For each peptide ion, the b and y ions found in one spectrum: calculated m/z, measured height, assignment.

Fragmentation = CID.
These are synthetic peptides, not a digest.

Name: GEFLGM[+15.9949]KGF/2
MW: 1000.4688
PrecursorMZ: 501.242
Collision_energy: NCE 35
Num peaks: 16
166.086 21 y1
187.071 16 b2
223.108 9 y2
278.133 2 y5++
334.140 65 b3
351.203 12 y3
390.191 2 b7++
447.224 37 b4
472.731 15 y8++
504.245 1 b5
555.260 100 y5
651.281 5 b6
668.344 24 y6
779.376 5 b7
815.412 8 y7
836.397 12 b8

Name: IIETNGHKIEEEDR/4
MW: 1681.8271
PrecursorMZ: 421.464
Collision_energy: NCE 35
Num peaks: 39
175.119 1 y1
210.098 1 y3++
227.175 7 b2
290.146 1 y2
298.500 1 b8+++
336.194 1 b9+++
339.140 1 y5++
352.509 1 y8+++
356.218 1 b3
371.516 1 y9+++
379.208 1 b10+++
383.198 1 b7++
395.682 1 y6++
409.530 2 y10+++
443.213 5 y11+++
447.246 1 b8++
457.266 1 b4
459.730 1 y7++
465.237 1 b12+++
486.227 100 y12+++
503.579 1 b13+++
503.788 1 b9++
523.922 45 y13+++
528.259 1 y8++
548.231 1 y4
556.770 1 y9++
568.309 1 b10++
571.309 1 b5
613.792 2 y10++
628.330 1 b6
632.830 1 b11++
664.315 3 y11++
677.274 1 y5
697.352 1 b12++
728.837 1 y12++
785.379 1 y13++
790.358 1 y6
893.484 1 b8
918.453 1 y7

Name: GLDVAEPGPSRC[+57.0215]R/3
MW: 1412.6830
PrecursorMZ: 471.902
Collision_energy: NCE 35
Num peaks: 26
168.078 1 y2++
171.113 7 b2
175.119 2 y1
246.129 2 y3++
286.140 8 b3
335.150 1 y2
338.171 1 y5++
366.682 1 y6++
385.208 15 b4
415.208 21 y7++
456.245 9 b5
479.730 4 y8++
491.251 1 y3
515.248 61 y9++
540.278 1 b11++
564.783 23 y10++
578.283 1 y4
585.288 15 b6
620.293 3 b12++
622.296 100 y11++
675.336 1 y5
678.838 1 y12++
682.341 1 b7
732.357 1 y6
739.362 1 b8
829.410 1 y7

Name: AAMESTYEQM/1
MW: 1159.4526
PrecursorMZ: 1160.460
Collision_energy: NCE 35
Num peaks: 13
403.165 2 b4
407.159 1 y3
490.197 1 b5
570.223 7 y4
591.244 8 b6
671.271 9 y5
754.308 37 b7
758.303 9 y6
883.350 61 b8
887.345 9 y7
1011.409 100 b9
1018.386 18 y8
1089.423 2 y9

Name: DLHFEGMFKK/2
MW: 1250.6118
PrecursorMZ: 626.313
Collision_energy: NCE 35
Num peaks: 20
229.118 3 b2
275.208 3 y2
350.158 88 b6++
366.177 28 b3
370.194 1 y6++
422.276 3 y3
489.213 5 b8++
513.246 100 b4
553.260 29 b9++
553.317 29 y4
610.338 72 y5
642.288 9 b5
699.310 5 b6
739.381 14 y6
830.350 9 b7
886.449 27 y7
977.419 12 b8
1023.508 3 y8
1105.514 18 b9
1136.592 1 y9

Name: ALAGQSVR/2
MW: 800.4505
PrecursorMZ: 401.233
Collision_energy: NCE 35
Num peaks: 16
175.119 3 y1
185.128 40 b2
245.143 1 y4++
256.166 11 b3
274.187 2 y2
309.172 12 y6++
313.187 3 b4
361.219 9 y3
365.714 4 y7++
441.246 4 b5
489.278 7 y4
528.278 1 b6
546.299 28 y5
617.337 100 y6
627.346 1 b7
730.421 1 y7

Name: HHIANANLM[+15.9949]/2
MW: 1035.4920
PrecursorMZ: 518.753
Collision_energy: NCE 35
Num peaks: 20
166.053 37 y1
230.127 1 b4++
275.125 10 b2
279.137 39 y2
287.148 1 b5++
379.688 31 b7++
388.209 8 b3
393.180 34 y3
436.230 62 b8++
450.224 1 y8++
459.246 18 b4
464.217 16 y4
573.289 19 b5
578.260 14 y5
644.326 35 b6
649.297 9 y6
758.369 53 b7
762.381 6 y7
871.453 100 b8
899.440 1 y8

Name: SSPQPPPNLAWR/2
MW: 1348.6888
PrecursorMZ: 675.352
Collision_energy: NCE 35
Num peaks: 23
272.124 1 b3
361.198 1 y2
378.711 1 y6++
400.183 8 b4
427.238 1 y7++
432.235 1 y3
475.764 10 y8++
497.235 2 b5
539.793 1 y9++
545.319 1 y4
588.320 100 y10++
594.288 1 b6
631.836 2 y11++
756.415 1 y6
805.384 1 b8
853.468 4 y7
918.468 3 b9
950.521 49 y8
989.505 1 b10
1078.579 1 y9
1175.584 1 b11
1175.632 1 y10
1262.664 1 y11

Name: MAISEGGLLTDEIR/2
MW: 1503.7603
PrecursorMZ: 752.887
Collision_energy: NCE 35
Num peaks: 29
288.203 9 y2
316.169 10 b3
403.201 4 b4
417.246 9 y3
430.248 1 y7++
487.269 2 y9++
532.244 40 b5
532.273 40 y4
551.791 3 y10++
589.265 6 b6
595.307 6 y11++
633.320 69 y5
646.286 11 b7
651.849 42 y12++
687.367 4 y13++
746.404 48 y6
759.371 5 b8
859.488 19 y7
872.455 21 b9
916.510 32 y8
973.502 100 b10
973.531 100 y9
1088.529 7 b11
1102.574 25 y10
1189.606 56 y11
1217.572 5 b12
1302.690 5 y12
1330.656 8 b13
1373.727 1 y13

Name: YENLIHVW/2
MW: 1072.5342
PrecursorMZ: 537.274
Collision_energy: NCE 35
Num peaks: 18
205.097 12 y1
293.113 45 b2
304.166 11 y2
334.200 1 y5++
385.695 2 b6++
391.221 1 y6++
407.156 15 b3
435.229 4 b7++
441.224 37 y3
455.743 1 y7++
520.240 26 b4
554.309 34 y4
633.324 12 b5
667.393 15 y5
770.383 15 b6
781.436 100 y6
869.452 30 b7
910.478 6 y7

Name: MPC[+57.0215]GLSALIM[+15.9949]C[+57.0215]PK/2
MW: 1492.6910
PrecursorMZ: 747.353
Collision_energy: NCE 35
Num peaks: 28
229.101 2 b2
244.166 6 y2
389.131 14 b3
389.204 14 y6++
404.196 13 y3
446.153 5 b4
468.238 2 y8++
524.780 1 y9++
551.232 35 y4
553.291 2 y10++
559.237 30 b5
633.306 12 y11++
646.269 14 b6
664.316 45 y5
681.833 100 y12++
717.306 15 b7
777.400 46 y6
830.390 17 b8
848.437 42 y7
935.469 99 y8
943.474 14 b9
1048.553 16 y9
1090.509 12 b10
1105.574 33 y10
1250.540 7 b11
1265.605 20 y11
1347.593 2 b12
1362.658 4 y12

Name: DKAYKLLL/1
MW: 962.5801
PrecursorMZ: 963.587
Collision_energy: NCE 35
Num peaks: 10
315.166 1 b3
358.270 1 y3
478.230 8 b4
486.365 6 y4
606.325 19 b5
649.428 7 y5
719.409 40 b6
720.465 7 y6
832.493 100 b7
848.560 16 y7